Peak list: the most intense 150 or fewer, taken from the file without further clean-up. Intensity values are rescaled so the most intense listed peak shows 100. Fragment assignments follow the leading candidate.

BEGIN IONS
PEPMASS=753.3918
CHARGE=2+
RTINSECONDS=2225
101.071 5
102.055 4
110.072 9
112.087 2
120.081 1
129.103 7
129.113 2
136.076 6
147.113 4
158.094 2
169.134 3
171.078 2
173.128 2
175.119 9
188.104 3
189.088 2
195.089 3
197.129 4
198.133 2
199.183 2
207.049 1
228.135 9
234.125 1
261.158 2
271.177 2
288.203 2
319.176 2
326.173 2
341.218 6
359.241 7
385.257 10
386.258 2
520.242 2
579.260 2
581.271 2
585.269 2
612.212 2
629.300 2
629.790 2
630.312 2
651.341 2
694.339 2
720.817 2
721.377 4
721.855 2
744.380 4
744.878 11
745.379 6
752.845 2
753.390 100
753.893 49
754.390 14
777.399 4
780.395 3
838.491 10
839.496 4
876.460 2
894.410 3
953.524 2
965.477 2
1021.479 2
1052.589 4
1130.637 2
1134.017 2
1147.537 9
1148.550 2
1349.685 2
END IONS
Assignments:
* 175.119 = y1 +R
* 288.203 = y2 +L
* 359.241 = y3 +A
* 876.460 = y8
* 1349.685 = y13
* 630.312 = b6
* 777.399 = b7 +F
* 1147.537 = b11
* 158.094 = y1-NH3
* 271.177 = y2-NH3
* 129.113 = a1
* 744.380 = p-H2O^2
* 744.878 = p-NH3^2
* 753.390 = p^2
* 102.055 = imm E
* 112.087 = imm R-NH3
* 120.081 = imm F
* 745.379 = p-NH3^2 13C
* 753.893 = p^2 13C
* 754.390 = p^2 13C2
* 1148.550 = b11 13C
Rank 1: RSSIGEFPSADALR, 0.90
Mods: none | Theoretical neutral mass: 1504.7634 Da | Precursor error: +3.7 ppm | Share of listed intensity explained: 61% | Bond coverage: 6 of 13 | Protein match: Protein ARG5,6, mitochondrial (ARG5,6, Q01217) | Location: 357-370 | Stretches of unproven order: S2-E6, P8-D11

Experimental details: The sample under study is from Saccharomyces cerevisiae. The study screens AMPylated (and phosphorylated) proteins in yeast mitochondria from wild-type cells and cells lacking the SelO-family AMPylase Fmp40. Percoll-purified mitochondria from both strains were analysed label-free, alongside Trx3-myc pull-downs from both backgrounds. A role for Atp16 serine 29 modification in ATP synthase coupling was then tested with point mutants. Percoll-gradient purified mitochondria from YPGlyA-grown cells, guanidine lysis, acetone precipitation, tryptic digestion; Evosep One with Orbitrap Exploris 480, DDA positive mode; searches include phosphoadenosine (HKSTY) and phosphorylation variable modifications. Digestion was done with trypsin. Which fragmentation method? HCD.